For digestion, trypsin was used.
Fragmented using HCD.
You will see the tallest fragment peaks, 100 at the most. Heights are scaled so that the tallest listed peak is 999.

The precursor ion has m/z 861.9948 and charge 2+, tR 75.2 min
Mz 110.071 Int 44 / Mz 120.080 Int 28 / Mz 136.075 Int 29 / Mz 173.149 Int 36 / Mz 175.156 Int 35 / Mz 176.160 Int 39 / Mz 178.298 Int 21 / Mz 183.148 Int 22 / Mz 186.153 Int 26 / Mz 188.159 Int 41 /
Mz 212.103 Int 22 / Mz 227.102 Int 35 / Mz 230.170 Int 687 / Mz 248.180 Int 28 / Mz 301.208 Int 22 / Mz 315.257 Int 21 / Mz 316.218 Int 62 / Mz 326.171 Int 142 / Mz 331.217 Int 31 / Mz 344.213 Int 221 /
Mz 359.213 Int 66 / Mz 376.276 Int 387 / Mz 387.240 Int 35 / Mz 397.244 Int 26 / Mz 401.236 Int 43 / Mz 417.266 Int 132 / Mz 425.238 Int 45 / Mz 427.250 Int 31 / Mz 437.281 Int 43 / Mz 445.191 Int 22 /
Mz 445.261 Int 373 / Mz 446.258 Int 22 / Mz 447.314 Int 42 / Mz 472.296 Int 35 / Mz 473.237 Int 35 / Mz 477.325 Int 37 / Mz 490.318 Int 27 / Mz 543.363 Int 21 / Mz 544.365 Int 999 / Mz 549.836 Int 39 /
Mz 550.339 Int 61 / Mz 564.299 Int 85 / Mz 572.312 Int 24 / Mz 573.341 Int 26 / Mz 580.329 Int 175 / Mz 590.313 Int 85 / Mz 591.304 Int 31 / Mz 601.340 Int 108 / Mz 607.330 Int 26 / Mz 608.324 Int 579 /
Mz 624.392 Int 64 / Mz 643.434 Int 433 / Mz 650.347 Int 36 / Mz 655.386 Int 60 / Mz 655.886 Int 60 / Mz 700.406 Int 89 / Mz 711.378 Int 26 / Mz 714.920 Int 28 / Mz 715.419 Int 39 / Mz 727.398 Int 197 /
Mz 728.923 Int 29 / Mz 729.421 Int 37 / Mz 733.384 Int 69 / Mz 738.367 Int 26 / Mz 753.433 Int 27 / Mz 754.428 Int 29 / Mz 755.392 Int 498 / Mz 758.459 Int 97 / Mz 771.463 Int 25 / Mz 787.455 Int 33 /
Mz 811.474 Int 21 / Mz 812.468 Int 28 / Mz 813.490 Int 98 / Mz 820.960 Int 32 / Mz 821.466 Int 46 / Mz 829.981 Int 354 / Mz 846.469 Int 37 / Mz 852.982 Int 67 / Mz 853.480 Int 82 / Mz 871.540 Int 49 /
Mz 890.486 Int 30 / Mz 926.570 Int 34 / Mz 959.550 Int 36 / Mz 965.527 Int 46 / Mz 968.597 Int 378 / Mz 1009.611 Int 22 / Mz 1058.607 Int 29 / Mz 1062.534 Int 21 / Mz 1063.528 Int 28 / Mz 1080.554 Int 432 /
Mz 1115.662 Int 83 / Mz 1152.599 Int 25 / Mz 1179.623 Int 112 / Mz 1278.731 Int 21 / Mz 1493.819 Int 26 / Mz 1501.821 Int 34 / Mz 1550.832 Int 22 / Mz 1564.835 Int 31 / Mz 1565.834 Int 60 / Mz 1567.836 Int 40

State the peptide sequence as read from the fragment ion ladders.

The precursor m/z of 861.9948 at charge 2+ translates to a neutral mass of 1721.975 Da.

The y series goes from the C-terminus, and its starting value is water plus a proton (19.018):
y1 376.276: +357.258 = K(+229.16)
y2 447.314: +71.038 = A
y3 544.365: +97.051 = P
y4 643.434: +99.069 = V
y5 758.459: +115.025 = D
y6 871.540: +113.081 = L/I
y7 968.597: +97.057 = P
y8 1115.662: +147.065 = F
y9 1278.731: +163.069 = Y
From: last y ion; to: whole peptide (MH+); difference: 444.25 = tentatively N + T, or Q + S, after taking off the terminal +229.16, order unknown

b ladder, starting at 1.007 for a proton, read from the N-terminus:
b1 344.213: +343.206 = N with the terminal +229.16
b2 445.261: +101.048 = T
b3 608.324: +163.063 = Y
b4 755.392: +147.068 = F
b6 965.527: +210.135 = tentatively L/I + P, order unknown
b7 1080.554: +115.027 = D
b8 1179.623: +99.069 = V
Beyond the last b ion, up to the whole peptide (MH+, less water): 525.35 = an unassigned stretch

The matching sequence is [+229.1629]-NTYFPLDVPAK[+229.1629], which has a calculated mass of 1721.976 Da. The ladders do not distinguish L from I.

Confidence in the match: confident
Fragment matches:
120.080,immonium F
136.075,immonium Y
230.170,tag ion
316.218,a1
326.171,int PLD
344.213,b1
376.276,y1
417.266,a2
425.238,int PLDV
427.250,b2-H2O
445.261,b2
447.314,y2
473.237,int FPLD
544.365,y3
580.329,a3
590.313,b3-H2O
608.324,b3
643.434,y4
727.398,a4
738.367,b4-NH3
755.392,b4
758.459,y5
852.982,precursor-H2O²⁺
853.480,precursor-NH3²⁺
871.540,y6
965.527,b6
968.597,y7
1063.528,b7-NH3
1080.554,b7
1115.662,y8
1179.623,b8
1278.731,y9
Probably mixed in: [+229.1629]-ELEVLLM[+15.9949]C[+57.0215]NK[+229.1629] [z=2] - b2 472.296, y2 490.318, b3 601.340, y3 650.347, b4 700.406, b5 813.490, b6 926.570